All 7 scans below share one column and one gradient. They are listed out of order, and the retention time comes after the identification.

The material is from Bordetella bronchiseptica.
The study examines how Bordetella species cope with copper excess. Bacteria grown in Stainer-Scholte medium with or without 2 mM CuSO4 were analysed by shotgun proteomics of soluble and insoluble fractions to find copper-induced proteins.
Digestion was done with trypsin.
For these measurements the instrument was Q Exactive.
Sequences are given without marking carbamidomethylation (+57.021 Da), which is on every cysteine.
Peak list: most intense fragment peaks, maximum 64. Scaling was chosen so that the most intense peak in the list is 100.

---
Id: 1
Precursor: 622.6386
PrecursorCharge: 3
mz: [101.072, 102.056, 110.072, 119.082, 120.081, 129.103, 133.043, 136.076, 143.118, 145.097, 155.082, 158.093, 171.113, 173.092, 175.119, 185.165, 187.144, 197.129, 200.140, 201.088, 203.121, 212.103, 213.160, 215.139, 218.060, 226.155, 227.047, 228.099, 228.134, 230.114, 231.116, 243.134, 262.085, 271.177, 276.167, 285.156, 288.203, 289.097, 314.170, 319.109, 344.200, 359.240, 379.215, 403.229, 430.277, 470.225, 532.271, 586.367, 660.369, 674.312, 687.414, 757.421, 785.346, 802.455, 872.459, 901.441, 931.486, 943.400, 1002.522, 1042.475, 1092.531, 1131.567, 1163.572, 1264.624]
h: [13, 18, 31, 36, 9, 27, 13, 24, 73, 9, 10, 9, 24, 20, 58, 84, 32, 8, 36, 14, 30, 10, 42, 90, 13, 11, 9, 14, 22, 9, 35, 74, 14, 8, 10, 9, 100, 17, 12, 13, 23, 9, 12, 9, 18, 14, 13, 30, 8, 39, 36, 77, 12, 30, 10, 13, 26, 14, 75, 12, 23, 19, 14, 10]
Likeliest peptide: VLTCGATAGYDPKEDLR (prob. 99%)
Interpreted peaks: [(102.056, "Imm-E"), (133.043, "Imm-C(cam)"), (136.076, "Imm-Y"), (158.093, "y1-NH3"), (175.119, "y1"), (185.165, "a2"), (212.103, "GAT-H2O internal"), (213.160, "b2"), (230.114, "GAT internal"), (271.177, "y2-NH3"), (288.203, "y2"), (289.097, "CGA internal"), (319.109, "TCG internal"), (379.215, "y6^2"), (403.229, "y3"), (470.225, "DPKE internal"), (532.271, "y4"), (660.369, "y5"), (757.421, "y6"), (1092.531, "y9"), (1163.572, "y10"), (1264.624, "y11")]
Retention time: 108.5 min

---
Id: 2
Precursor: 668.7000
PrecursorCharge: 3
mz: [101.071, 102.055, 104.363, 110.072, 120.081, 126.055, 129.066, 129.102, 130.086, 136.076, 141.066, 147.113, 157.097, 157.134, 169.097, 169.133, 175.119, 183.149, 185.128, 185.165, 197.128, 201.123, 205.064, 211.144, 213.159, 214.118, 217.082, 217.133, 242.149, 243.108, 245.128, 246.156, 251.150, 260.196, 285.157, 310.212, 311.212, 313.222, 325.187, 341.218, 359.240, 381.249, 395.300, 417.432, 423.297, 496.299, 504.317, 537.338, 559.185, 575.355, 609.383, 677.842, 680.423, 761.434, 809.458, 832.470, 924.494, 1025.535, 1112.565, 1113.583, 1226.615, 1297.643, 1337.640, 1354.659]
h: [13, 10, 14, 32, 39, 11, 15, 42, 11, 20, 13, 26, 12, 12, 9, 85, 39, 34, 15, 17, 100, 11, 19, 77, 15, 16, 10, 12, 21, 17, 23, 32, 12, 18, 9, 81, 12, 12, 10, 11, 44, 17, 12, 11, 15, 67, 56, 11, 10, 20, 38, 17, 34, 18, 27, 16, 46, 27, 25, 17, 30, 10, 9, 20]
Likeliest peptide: IPVIAGVGANSTDEAIHLAR (prob. 99%)
Interpreted peaks: [(101.071, "AG-CO internal"), (102.055, "Imm-E"), (110.072, "Imm-H"), (129.066, "AG internal"), (129.102, "GV-CO internal"), (157.097, "GV internal"), (157.134, "IA-CO internal"), (169.133, "PV-CO internal"), (175.119, "y1"), (183.149, "a2"), (185.128, "IA internal"), (185.165, "VI-CO internal"), (197.128, "PV internal"), (211.144, "b2"), (213.159, "VI internal"), (214.118, "GVG internal"), (217.082, "TD internal"), (242.149, "IAG internal"), (243.108, "GAN internal"), (246.156, "y2"), (251.150, "IH internal"), (285.157, "AGVG internal"), (310.212, "b3"), (341.218, "VIAG internal"), (359.240, "y3"), (381.249, "PVIA internal"), (395.300, "a4"), (423.297, "b4"), (496.299, "y4"), (537.338, "PVIAGV internal"), (609.383, "y5"), (677.842, "y13^2"), (680.423, "y6"), (809.458, "y7"), (924.494, "y8"), (1025.535, "y9"), (1112.565, "y10"), (1226.615, "y11"), (1297.643, "y12"), (1337.640, "y13-NH3"), (1354.659, "y13")]
Likely also present: M[+15.9949]GDNAAWAPFIK (2+), giving y1 147.113, b2 205.064, y2 260.196, y4 504.317, y5 575.355, y6 761.434, y7 832.470
Retention time: 170.2 min

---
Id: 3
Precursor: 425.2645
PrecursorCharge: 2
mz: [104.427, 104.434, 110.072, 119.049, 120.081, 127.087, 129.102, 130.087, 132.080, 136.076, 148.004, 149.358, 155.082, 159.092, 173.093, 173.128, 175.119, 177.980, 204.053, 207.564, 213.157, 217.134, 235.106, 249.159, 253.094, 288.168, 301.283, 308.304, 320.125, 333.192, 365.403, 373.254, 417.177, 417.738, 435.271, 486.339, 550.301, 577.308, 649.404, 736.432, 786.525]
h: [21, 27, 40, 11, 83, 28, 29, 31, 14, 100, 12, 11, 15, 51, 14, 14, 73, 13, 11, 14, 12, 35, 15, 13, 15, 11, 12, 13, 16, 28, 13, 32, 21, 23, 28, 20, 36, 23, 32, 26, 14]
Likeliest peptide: LSYLVVR (prob. 99%)
Interpreted peaks: [(136.076, "Imm-Y"), (173.128, "a2"), (175.119, "y1"), (373.254, "y3"), (486.339, "y4"), (649.404, "y5"), (736.432, "y6")]
Retention time: 118.2 min

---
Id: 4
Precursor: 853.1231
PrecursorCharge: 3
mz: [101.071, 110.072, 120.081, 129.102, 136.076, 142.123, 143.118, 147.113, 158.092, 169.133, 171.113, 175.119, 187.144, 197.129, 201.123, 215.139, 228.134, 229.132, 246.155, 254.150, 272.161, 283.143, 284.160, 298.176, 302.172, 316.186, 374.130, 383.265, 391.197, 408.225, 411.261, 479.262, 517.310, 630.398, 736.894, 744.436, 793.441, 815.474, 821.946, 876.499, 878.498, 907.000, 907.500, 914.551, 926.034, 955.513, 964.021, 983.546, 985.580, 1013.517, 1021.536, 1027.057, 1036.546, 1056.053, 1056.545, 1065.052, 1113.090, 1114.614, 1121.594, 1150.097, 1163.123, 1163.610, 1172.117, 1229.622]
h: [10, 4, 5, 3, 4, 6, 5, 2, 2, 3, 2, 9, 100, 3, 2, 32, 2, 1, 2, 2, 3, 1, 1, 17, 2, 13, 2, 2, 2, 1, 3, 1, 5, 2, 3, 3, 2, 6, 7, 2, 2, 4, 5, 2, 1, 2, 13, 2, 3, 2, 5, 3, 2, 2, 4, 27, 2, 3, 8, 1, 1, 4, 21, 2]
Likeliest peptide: TITISDNGIGLSRDEAVANLGTIAR (prob. 99%)
Interpreted peaks: [(143.118, "GI-CO internal"), (158.092, "y1-NH3"), (171.113, "GI internal"), (175.119, "y1"), (187.144, "a2"), (197.129, "b2-H2O"), (201.123, "IS internal"), (215.139, "b2"), (228.134, "NL internal"), (229.132, "y2-NH3"), (246.155, "y2"), (254.150, "LGT-H2O internal"), (272.161, "LGT internal"), (284.160, "TIS-H2O internal"), (298.176, "b3-H2O"), (302.172, "TIS internal"), (316.186, "b3"), (374.130, "SDNG internal"), (411.261, "b4-H2O"), (517.310, "y5"), (630.398, "y6"), (736.894, "y14^2"), (744.436, "y7"), (793.441, "y15^2"), (815.474, "y8"), (821.946, "y16^2"), (878.498, "y17^2"), (907.000, "y18^2"), (907.500, "y18^2 isotope"), (914.551, "y9"), (955.513, "y19-NH3^2"), (964.021, "y19^2"), (985.580, "y10"), (1021.536, "y20^2"), (1056.053, "y21-H2O^2"), (1056.545, "y21-NH3^2"), (1065.052, "y21^2"), (1113.090, "y22-NH3^2"), (1114.614, "y11"), (1121.594, "y22^2"), (1163.123, "y23-H2O^2"), (1163.610, "y23-NH3^2"), (1172.117, "y23^2")]
Retention time: 185.8 min

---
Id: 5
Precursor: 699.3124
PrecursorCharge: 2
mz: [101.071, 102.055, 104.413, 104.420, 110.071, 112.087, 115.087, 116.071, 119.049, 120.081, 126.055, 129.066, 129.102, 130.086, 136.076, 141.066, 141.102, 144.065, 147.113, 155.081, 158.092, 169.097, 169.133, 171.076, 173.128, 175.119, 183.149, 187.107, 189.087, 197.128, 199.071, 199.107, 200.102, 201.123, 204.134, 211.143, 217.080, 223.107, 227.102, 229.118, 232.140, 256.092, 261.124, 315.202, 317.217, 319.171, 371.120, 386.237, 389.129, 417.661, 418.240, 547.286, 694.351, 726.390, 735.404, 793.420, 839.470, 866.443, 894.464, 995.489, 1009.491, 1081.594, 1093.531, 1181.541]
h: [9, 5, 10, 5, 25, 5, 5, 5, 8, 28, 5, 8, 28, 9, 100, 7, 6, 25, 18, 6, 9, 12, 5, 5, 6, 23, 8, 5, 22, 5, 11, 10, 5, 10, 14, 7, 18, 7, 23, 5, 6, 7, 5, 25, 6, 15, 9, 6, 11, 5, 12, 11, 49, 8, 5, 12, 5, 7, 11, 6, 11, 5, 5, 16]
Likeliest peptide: DTGDDTVFEVSGR (prob. 99%)
Interpreted peaks: [(102.055, "Imm-E"), (112.087, "Imm-R-NH3"), (120.081, "Imm-F"), (158.092, "y1-NH3"), (175.119, "y1"), (189.087, "a2"), (199.071, "b2-H2O"), (217.080, "b2"), (232.140, "y2"), (256.092, "b3-H2O"), (319.171, "y3"), (371.120, "b4-H2O"), (389.129, "b4"), (418.240, "y4"), (547.286, "y5"), (694.351, "y6"), (793.420, "y7"), (894.464, "y8"), (1009.491, "y9"), (1181.541, "y11")]
Retention time: 131.4 min

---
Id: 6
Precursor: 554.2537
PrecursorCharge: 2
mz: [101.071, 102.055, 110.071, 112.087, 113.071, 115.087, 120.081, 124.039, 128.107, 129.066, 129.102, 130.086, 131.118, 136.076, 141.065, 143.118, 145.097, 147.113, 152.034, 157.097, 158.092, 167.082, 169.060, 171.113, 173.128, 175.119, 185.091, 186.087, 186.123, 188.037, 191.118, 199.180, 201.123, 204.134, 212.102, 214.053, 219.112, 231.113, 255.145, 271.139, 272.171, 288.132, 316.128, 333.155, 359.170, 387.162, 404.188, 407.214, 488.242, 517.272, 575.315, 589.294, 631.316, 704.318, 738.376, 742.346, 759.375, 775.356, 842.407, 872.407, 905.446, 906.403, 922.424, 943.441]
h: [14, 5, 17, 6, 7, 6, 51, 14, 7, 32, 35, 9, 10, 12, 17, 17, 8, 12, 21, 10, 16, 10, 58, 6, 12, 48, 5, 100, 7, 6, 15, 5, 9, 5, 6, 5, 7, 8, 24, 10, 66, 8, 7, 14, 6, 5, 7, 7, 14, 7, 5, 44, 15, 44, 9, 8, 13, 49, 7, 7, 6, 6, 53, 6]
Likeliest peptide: GQFADTSEPR (prob. 90%)
Interpreted peaks: [(101.071, "Imm-Q"), (102.055, "Imm-E"), (112.087, "Imm-R-NH3"), (120.081, "Imm-F"), (158.092, "a2"), (169.060, "b2-NH3"), (175.119, "y1"), (186.087, "b2"), (191.118, "FA-CO internal"), (219.112, "FA internal"), (255.145, "y2-NH3"), (272.171, "y2"), (316.128, "b3-NH3"), (333.155, "b3"), (387.162, "b4-NH3"), (404.188, "b4"), (488.242, "y4"), (589.294, "y5"), (704.318, "y6"), (775.356, "y7"), (922.424, "y8")]
Likely also present: VTM[+15.9949]QNLNDR (2+), giving b2 201.123, y4 517.272, y5 631.316, y6 759.375, y7 906.403
Retention time: 51.6 min

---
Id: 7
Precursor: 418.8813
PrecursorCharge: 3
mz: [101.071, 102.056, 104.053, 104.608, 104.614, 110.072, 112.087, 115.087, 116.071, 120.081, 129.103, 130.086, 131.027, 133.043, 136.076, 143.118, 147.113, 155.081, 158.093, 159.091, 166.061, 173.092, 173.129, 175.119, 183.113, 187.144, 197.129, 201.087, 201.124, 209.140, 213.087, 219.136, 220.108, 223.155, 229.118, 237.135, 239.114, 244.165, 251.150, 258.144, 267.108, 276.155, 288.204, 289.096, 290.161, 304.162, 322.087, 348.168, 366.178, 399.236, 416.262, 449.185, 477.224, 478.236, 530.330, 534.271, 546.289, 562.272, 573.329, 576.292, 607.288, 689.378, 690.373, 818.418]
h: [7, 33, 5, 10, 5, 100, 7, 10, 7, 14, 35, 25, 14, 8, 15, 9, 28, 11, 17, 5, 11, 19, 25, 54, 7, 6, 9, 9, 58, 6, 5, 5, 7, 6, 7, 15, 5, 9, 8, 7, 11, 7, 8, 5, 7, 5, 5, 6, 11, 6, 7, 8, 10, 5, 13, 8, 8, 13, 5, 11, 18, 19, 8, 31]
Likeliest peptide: AEVHELCQLR (prob. 99%)
Interpreted peaks: [(101.071, "Imm-Q"), (102.056, "Imm-E"), (110.072, "Imm-H"), (112.087, "Imm-R-NH3"), (133.043, "Imm-C(cam)"), (158.093, "y1-NH3"), (173.092, "a2"), (175.119, "y1"), (201.087, "b2"), (288.204, "y2"), (348.168, "EVH-H2O internal"), (366.178, "EVH internal"), (399.236, "y3-NH3"), (416.262, "y3"), (478.236, "y7^2"), (576.292, "y4"), (689.378, "y5"), (818.418, "y6")]
Retention time: 69.9 min